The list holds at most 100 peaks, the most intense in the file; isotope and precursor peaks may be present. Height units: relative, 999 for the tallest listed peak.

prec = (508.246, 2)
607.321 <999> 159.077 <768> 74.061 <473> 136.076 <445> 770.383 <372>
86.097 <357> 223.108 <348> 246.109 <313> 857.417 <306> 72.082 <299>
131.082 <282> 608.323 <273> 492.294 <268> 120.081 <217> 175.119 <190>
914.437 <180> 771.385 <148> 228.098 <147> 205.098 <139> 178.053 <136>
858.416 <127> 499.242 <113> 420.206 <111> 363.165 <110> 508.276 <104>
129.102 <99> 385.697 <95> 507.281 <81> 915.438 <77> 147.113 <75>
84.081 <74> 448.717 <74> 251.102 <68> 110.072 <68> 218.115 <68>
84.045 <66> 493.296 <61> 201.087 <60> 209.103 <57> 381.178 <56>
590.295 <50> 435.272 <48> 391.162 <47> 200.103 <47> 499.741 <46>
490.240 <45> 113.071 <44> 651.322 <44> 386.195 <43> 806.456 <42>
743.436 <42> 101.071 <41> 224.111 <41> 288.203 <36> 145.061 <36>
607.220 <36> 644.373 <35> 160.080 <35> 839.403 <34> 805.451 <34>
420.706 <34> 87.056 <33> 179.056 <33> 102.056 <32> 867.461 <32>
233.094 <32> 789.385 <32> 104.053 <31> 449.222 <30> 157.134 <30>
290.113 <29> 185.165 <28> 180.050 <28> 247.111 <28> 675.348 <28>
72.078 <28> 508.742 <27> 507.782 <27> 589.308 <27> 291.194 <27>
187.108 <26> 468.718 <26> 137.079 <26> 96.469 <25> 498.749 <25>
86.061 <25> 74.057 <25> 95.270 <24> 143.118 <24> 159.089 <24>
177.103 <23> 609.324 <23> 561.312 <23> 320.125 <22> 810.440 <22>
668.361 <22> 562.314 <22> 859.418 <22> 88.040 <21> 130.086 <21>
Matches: {"TGSYN[+0.9840]GFLR": 0.99}
Formula: C45H66N12O15 | Theoretical neutral mass: 1014.4771 Da | Matched intensity: 75% | Cleavages seen: 8 of 8 | Protein match: Lam-3 (WBGene00109058, A0A2A6BM23) | Residues: 984-992 | Species: Pristionchus pacificus | Precursor neutral mass: 1014.477 Da | Residues whose order the peaks leave open: none
Assigned peaks:
- 607.321: y(5)
- 159.077: b(2)
- 74.061: a(1)
- 136.076: imm(Y)
- 770.383: y(6)
- 86.097: imm(L/I)
- 223.108: internal SY-CO
- 246.109: b(3)
- 857.417: y(7)
- 131.082: a(2)
- 608.323: y(5) M+1
- 492.294: y(4)
- 120.081: imm(F)
- 175.119: y(1)
- 914.437: y(8)
- 771.385: y(6) M+1
- 228.098: b(3)-H2O
- 205.098: internal GF
- 858.416: y(7) M+1
- 499.242: p-H2O++
- 420.206: y(7)-H2O++
- 385.697: y(6)++
- 915.438: y(8) M+1
- 448.717: y(8)-H2O++
- 251.102: internal SY
- 218.115: a(3)
- 493.296: y(4) M+1
- 590.295: y(5)-NH3
- 435.272: y(3)
- 391.162: b(4)-H2O
- 499.741: p-H2O++ M+1
- 386.195: y(6)++ M+1
- 224.111: internal SY-CO M+1
- 288.203: y(2)
- 145.061: internal GS
- 160.080: b(2) M+1
- 839.403: y(7)-H2O
- 420.706: y(7)-H2O++ M+1
- 233.094: internal SY-H2O
- 449.222: y(8)-H2O++ M+1
- 247.111: b(3) M+1
- 137.079: imm(Y) M+1
- 177.103: internal GF-CO
- 609.324: y(5) M+2
- 320.125: internal N[+0.9840]GF
- 859.418: y(7) M+2

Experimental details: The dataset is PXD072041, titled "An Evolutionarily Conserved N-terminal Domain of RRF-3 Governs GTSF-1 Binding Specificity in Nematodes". The study covers Caenorhabditis briggsae and Pristionchus pacificus. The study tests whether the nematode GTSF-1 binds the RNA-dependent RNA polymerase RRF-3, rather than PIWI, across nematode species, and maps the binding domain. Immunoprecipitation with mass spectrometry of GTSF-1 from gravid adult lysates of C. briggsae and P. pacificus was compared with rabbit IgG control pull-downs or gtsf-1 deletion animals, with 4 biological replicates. Gravid adult lysate immunoprecipitation; short SDS-PAGE run, in-gel trypsin digestion, StageTip desalting; nano-LC C18 94 min gradient on Q Exactive Plus, top 10 data-dependent acquisition, label-free quantification with MaxQuant. Proteolysis was carried out with trypsin. The fragmentation method was HCD, and the measurements were made on Q Exactive Plus.